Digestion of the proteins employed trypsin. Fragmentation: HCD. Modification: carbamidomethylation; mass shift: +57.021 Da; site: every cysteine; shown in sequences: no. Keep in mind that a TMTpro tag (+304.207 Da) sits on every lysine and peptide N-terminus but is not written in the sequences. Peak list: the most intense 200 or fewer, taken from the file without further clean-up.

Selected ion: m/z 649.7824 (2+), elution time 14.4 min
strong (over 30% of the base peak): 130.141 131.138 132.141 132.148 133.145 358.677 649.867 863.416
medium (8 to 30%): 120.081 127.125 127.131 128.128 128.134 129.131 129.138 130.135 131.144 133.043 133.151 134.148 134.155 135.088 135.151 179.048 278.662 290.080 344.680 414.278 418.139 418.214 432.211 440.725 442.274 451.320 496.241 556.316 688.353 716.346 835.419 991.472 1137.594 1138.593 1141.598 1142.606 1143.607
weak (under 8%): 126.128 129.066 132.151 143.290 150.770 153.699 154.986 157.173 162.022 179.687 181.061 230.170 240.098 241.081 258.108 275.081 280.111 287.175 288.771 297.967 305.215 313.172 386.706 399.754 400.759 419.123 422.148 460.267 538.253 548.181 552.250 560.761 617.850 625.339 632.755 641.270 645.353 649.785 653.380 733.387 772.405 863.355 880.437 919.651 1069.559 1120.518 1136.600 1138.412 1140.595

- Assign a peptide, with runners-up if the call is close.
  HNCFQEC - high

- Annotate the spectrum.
  179.048 y1
442.274 b1
556.316 b2
716.346 b3
863.416 b4
432.211 b4++
991.472 b5
496.241 b5++
1120.518 b6
560.761 b6++
290.080 y2-H2O
418.139 y3-H2O
419.123 y3-NH3
552.250 b6-NH3++
414.278 a1
688.353 a3
835.419 a4
641.270 precursor-NH3++
649.785 precursor++
240.098 QE-H2O internal
258.108 QE internal
275.081 NC internal
422.148 NCF internal
120.081 imm F
133.043 imm C(cam)
305.215 intact tag
126.128 reporter ion
127.125 reporter ion
127.131 reporter ion
128.128 reporter ion
128.134 reporter ion
129.131 reporter ion
129.138 reporter ion
130.135 reporter ion
130.141 reporter ion
131.138 reporter ion
131.144 reporter ion
132.141 reporter ion
132.148 reporter ion
132.151 reporter ion
133.145 reporter ion
133.151 reporter ion
134.148 reporter ion
134.155 reporter ion
135.151 reporter ion